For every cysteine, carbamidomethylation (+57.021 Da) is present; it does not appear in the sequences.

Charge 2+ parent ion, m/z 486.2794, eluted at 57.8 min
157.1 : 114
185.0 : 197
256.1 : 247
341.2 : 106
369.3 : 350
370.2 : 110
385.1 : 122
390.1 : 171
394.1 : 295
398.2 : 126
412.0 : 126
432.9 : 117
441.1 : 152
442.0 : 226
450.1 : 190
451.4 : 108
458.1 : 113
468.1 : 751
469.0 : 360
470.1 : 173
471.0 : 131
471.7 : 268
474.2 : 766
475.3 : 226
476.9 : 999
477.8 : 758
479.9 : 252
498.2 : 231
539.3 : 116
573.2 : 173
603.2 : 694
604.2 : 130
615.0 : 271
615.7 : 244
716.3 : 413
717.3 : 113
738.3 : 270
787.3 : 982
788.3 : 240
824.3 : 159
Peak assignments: y4 474.2, y5 +E 603.2, y6 +L 716.3, y7 +A 787.3, y7^2 394.1, b2 +AL 185.0, b3 +A 256.1, b4 +L 369.3, b5 +E 498.2, a4 341.2, a2 or y1-18 157.1, precursor-18^2 476.9, b4 M+1 370.2, y4 M+1 475.3, y5 M+1 604.2, y6 M+1 717.3, y7 M+1 788.3
Interpretation: ALALEGELR
Conf.: 99%
Molecular formula: C42H74N12O14 | Theoretical neutral mass: 970.5447 Da | Precursor mass error: -0.5 ppm | Cleavages seen: 4 of 8 | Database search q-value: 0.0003 | Source protein: Long-chain acyl-CoA thioesterase FadM (fadM, P77712) | Precursor neutral mass: 970.544 Da

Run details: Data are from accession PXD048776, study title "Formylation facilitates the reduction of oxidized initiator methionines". The sample was sourced from Escherichia coli. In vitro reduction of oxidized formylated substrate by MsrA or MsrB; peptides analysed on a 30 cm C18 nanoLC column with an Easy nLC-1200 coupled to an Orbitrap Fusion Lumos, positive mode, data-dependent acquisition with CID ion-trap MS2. Recorded for this sample: method: C18 nanoLC, Orbitrap Fusion Lumos, positive mode, DDA CID. Peptides were produced with trypsin as the protease. Fragmentation by CID. Expect fragment mass errors of up to 0.5 m/z.